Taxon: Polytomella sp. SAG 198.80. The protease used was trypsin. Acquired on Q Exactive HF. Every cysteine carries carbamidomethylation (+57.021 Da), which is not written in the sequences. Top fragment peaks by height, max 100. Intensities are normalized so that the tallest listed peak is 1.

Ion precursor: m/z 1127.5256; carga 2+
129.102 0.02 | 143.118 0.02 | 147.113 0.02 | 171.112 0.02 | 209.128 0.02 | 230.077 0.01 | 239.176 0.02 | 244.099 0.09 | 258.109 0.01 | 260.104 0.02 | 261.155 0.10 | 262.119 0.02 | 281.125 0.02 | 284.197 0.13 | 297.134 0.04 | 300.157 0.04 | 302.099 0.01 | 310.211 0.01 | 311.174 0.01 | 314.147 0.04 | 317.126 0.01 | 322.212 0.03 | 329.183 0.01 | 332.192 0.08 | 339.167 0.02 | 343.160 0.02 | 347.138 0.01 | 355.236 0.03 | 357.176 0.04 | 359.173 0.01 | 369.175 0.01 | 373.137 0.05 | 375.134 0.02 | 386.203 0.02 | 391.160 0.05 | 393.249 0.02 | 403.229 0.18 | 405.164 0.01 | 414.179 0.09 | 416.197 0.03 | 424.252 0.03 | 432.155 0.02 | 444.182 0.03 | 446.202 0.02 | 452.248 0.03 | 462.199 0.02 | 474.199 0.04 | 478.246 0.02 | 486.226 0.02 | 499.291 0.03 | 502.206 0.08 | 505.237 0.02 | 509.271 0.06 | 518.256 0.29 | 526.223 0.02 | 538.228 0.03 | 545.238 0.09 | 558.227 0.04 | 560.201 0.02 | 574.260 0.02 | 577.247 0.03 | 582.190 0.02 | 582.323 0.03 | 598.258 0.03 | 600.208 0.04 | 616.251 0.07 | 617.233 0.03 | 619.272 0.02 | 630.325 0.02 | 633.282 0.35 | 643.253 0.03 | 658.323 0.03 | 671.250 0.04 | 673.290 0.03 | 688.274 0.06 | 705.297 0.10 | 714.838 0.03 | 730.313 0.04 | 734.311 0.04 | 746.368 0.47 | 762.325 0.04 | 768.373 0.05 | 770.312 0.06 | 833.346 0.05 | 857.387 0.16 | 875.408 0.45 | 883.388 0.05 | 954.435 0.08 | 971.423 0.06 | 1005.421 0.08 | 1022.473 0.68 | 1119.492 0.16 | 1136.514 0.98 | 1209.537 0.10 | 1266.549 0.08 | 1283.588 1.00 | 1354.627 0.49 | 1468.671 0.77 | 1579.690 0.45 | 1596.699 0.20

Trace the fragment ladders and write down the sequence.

Precursor m/z 1127.5256, charge 2+, neutral mass 2253.037 Da.

The y-ion series, read from the C-terminus, with a start of 19.018 (water plus a proton):
y1 147.113: +128.095 = K
y2 261.155: +114.042 = N
y3 332.192: +71.037 = A
y4 403.229: +71.037 = A
y5 518.256: +115.027 = D
y6 633.282: +115.026 = D
y7 746.368: +113.086 = L/I
y8 875.408: +129.040 = E
y9 1022.473: +147.065 = F
y10 1136.514: +114.041 = N
y11 1283.588: +147.074 = F
y12 1354.627: +71.039 = A
y13 1468.671: +114.044 = N
Step from the last y ion to MH+: 785.37 = unidentified residues

b series, N-terminal end first, starting from the mass of a proton (1.007):
b2 171.112: +170.105 = a mass that would fit A + V, or G + L/I
b3 284.197: +113.085 = L/I
b4 355.236: +71.039 = A
b? 658.323: +303.087 = unidentified residues

Across the two ladders, b 658.323 to the complement of y 1468.671: 128.06 = Q

Partial sequence: [gap 170.105]LA[gap 303.087]QNAFNFELDDAANK. I and L are not distinguished.

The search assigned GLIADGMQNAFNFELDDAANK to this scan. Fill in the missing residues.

170.105 = GL (calculated 170.106)
303.087 = DGM (calculated 303.089)
Its calculated mass is 2253.037 Da, and the precursor gives 2253.037.

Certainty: almost certain, 99%
What each peak is: 1283.588 y11, 1136.514 y10, 1468.671 y13, 1022.473 y9, 1354.627 y12, 746.368 y7, 1579.690 y14-17, 875.408 y8, 633.282 y6, 518.256 y5, 403.229 y4, 1119.492 y10-17, 284.197 b3, 261.155 y2, 1266.549 y11-17, 954.435 b10-17, 332.192 y3, 616.251 y6-17, 509.271 b6-18, 391.160 internal NFE, 768.373 b8-18, 883.388 b9-17, 373.137 internal DDAA, 357.176 internal IADG, 300.157 internal IAD, 314.147 internal QNA, 452.248 b5-18, 658.323 b7, 355.236 b4, 538.228 internal FNFE, 630.325 a7, 262.119 internal FN, 171.112 b2, 129.102 y1-18, 375.134 internal ADGM, 432.155 internal DGMQ, 386.203 y4-17, 260.104 internal MQ, 143.118 a2, 147.113 y1, 302.099 internal DDA, 317.126 internal GMQ, 258.109 internal DAA